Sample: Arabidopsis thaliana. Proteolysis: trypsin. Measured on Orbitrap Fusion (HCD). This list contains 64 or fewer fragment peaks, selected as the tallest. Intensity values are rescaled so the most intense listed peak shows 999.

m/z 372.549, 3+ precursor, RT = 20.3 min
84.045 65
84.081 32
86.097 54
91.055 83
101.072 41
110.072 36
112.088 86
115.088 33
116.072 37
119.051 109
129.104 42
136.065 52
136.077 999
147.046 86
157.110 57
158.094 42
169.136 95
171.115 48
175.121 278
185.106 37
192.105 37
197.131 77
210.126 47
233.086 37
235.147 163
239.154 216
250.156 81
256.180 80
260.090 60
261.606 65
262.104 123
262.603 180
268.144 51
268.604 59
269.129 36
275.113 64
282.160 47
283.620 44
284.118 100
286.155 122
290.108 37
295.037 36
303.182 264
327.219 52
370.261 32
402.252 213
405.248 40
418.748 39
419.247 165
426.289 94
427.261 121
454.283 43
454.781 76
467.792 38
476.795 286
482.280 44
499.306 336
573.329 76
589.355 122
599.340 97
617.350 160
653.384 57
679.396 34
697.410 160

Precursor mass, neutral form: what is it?
The neutral mass is 1114.625 Da, from (m/z − 1.00728) × 3.

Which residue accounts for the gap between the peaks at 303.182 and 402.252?
The spacing comes out at 99.070. That corresponds to valine (V), residue mass 99.068.

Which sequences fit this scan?
* YVRPTPVQR, probability 0.99

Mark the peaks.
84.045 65 imm Q-NH3
84.081 32 none
86.097 54 none
91.055 83 none
101.072 41 imm Q
110.072 36 none
112.088 86 imm R-NH3
115.088 33 none
116.072 37 none
119.051 109 none
129.104 42 none
136.065 52 none
136.077 999 imm Y
147.046 86 none
157.110 57 y1-H2O
158.094 42 y1-NH3
169.136 95 int(PV-CO)
171.115 48 none
175.121 278 y1
185.106 37 none
192.105 37 none
197.131 77 int(PV)
210.126 47 b3^2
233.086 37 none
235.147 163 a2
239.154 216 none
250.156 81 y4^2
256.180 80 int(VR)
260.090 60 none
261.606 65 none
262.104 123 none
262.603 180 none
268.144 51 none
268.604 59 none
269.129 36 none
275.113 64 none
282.160 47 none
283.620 44 none
284.118 100 none
286.155 122 y2-NH3
290.108 37 none
295.037 36 none
303.182 264 y2
327.219 52 none
370.261 32 none
402.252 213 y3
405.248 40 none
418.748 39 y7-NH3^2
419.247 165 b3
426.289 94 none
427.261 121 y7^2
454.283 43 int(VRPT)
454.781 76 none
467.792 38 y8-H2O^2
476.795 286 y8^2
482.280 44 y4-NH3
499.306 336 y4
573.329 76 none
589.355 122 a5
599.340 97 b5-H2O
617.350 160 b5
653.384 57 none
679.396 34 y6-H2O
697.410 160 y6

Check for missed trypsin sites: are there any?
Zero missed sites.

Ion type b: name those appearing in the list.
b3 and b5.

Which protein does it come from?
DEAD-box ATP-dependent RNA helicase 11 (RH11, Q8LA13), residues 171 to 179 (shared; other genes: 1).

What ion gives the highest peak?
m/z 136.077 is imm Y: the immonium ion of tyrosine.